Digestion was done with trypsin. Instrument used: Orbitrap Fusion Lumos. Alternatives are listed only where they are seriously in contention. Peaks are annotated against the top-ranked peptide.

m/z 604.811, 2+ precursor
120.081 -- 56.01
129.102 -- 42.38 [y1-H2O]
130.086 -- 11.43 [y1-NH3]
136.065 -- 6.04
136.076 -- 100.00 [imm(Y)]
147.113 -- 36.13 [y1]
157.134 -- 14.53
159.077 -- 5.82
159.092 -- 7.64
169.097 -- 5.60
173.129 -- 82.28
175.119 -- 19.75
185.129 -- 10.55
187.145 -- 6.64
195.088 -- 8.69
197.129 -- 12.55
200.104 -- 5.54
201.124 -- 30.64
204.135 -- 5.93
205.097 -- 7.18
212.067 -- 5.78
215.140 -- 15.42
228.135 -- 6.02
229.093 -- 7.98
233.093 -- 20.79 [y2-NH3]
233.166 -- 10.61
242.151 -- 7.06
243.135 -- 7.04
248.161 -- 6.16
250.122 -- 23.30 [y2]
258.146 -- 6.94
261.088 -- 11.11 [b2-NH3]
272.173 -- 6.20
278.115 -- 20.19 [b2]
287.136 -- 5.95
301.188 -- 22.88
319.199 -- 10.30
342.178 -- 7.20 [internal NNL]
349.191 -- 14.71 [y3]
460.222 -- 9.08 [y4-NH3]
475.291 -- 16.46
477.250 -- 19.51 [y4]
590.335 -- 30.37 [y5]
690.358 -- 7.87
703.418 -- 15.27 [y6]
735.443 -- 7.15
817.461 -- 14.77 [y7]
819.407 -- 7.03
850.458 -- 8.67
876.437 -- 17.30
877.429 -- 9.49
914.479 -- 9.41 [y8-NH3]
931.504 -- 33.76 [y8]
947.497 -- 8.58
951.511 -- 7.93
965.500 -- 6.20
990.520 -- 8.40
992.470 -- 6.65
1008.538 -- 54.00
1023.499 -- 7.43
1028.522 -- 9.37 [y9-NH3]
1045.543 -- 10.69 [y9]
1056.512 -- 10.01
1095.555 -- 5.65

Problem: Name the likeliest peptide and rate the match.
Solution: YNNNLLQVCK - almost certain

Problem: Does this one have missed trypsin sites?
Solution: The peptide contains none.

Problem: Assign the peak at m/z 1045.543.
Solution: For m/z 1045.543, the assignment is y9: the last 9 residues (NNNLLQVCK), charge 1+.

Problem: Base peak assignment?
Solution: The ion imm(Y) gives the peak at m/z 136.076; it corresponds to the immonium ion of tyrosine.